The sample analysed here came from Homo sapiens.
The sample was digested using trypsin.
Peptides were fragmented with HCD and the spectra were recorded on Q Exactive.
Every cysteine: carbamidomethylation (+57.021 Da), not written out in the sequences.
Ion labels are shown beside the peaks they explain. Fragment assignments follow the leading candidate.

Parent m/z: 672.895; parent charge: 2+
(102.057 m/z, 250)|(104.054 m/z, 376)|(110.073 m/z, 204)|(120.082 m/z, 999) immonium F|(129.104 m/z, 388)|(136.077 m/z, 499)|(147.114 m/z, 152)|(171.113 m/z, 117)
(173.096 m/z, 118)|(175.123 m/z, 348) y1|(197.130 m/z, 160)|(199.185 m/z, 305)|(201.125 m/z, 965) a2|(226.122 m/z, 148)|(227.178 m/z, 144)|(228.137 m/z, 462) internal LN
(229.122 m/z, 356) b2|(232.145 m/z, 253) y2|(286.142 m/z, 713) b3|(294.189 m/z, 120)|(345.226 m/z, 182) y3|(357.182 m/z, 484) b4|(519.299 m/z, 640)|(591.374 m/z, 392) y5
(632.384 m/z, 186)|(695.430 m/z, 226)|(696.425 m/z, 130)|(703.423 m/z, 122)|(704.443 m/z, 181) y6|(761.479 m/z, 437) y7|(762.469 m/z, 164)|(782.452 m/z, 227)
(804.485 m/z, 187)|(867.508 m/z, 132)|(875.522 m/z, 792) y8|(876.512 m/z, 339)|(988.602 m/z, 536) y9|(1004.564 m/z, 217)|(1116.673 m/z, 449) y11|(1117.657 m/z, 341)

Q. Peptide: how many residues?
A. The peptide is 13 residues long.

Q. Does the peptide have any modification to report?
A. No.

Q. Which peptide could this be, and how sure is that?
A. {"DIGALNGIFVLGR": "high"}